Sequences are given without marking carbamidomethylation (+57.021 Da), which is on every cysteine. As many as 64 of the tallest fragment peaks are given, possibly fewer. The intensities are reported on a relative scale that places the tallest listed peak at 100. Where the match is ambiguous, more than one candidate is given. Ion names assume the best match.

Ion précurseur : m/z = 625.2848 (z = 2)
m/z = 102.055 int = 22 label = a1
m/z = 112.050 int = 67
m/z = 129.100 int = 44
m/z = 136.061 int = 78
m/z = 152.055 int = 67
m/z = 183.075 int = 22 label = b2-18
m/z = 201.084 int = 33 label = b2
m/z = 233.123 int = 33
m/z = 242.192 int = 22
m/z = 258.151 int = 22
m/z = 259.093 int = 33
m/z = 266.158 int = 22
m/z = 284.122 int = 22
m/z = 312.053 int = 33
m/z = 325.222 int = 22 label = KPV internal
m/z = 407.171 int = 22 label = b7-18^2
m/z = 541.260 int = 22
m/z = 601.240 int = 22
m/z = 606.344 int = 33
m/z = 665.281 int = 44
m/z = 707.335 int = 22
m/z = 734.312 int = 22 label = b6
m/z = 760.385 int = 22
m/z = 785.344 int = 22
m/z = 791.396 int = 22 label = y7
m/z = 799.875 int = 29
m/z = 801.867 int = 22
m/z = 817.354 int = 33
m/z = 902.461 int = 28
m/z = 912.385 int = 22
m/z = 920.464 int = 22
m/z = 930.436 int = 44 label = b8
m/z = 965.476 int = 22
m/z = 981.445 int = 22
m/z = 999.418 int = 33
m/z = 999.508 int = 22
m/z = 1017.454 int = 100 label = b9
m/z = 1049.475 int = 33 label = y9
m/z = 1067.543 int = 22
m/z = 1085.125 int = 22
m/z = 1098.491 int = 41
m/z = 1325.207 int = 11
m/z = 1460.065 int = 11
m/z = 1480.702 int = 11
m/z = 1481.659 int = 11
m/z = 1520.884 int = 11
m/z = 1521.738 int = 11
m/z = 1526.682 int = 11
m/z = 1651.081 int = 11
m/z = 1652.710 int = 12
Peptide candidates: {"EAEEM(ox)KPVSVD": "99%"}
Formula: C51H84N12O22S
Calculated monoisotopic mass: 1248.5544 Da
Precursor mass error: +0.5 ppm
Share of listed intensity explained: 24%
Backbone bonds with an ion: 5 of 10

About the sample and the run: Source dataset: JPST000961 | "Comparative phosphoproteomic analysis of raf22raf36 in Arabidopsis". The material is from Arabidopsis thaliana. The peptides result from digestion with trypsin. Mass spectrometer: TripleTOF 5600.